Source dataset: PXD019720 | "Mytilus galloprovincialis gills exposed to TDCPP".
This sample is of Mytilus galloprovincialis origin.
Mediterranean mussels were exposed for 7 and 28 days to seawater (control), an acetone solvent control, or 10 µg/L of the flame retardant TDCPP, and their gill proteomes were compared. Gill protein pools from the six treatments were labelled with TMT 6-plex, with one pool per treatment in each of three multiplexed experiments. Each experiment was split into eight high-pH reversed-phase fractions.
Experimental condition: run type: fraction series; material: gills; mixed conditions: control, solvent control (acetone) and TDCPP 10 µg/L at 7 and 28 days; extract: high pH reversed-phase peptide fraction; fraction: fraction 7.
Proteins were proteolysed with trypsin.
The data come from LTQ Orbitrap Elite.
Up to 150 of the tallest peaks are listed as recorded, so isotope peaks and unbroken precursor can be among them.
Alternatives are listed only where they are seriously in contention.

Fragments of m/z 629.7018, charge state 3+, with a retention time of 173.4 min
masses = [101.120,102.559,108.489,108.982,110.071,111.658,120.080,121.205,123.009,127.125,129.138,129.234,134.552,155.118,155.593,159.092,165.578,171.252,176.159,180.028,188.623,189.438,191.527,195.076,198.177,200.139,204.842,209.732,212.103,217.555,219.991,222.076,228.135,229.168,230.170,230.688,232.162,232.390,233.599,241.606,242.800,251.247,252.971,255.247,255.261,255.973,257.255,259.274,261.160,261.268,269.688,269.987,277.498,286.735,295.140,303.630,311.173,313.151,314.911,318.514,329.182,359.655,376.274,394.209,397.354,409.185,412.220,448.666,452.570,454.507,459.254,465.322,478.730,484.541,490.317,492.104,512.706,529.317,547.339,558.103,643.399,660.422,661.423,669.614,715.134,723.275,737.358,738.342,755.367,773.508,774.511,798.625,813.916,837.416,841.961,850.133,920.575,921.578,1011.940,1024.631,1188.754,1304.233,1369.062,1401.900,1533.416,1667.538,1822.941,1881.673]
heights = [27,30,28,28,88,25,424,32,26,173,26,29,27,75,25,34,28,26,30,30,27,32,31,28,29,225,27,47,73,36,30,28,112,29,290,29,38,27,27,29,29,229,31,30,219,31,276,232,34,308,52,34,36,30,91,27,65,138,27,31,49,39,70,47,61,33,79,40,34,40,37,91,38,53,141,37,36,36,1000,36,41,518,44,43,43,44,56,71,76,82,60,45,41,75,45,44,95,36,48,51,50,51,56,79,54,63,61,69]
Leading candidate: NLTNPNTVIFLIGNK(tmt)
Estimated confidence: 0.99
Elemental formula: C83[13C]4H144N21[15N]O24
Error: +0.4 ppm
Source protein: Ras-related protein Rab-14 (MGAL_10B031059, A0A8B6CUP7)
Position in protein: 715-729
Organism: Mytilus galloprovincialis
Observed mass: 1886.084 Da
Residues whose order the peaks leave open: N1-L2, N4-T7, V8-I9
What each peak is: 120.080 F immonium, 127.125 reporter, 129.138 reporter, 200.139 a2, 228.135 b2, 230.170 tag ion, 295.140 internal TNP-18, 311.173 b3-18, 313.151 internal TNP, 329.182 b3, 376.274 y1, 412.220 internal PNTV, 490.317 y2, 547.339 y3, 643.399 y4-17, 660.422 y4, 661.423 y4 13C, 737.358 b7-18, 738.342 b7-17, 755.367 b7, 773.508 y5, 774.511 y5 13C, 837.416 b8-17, 920.575 y6, 921.578 y6 13C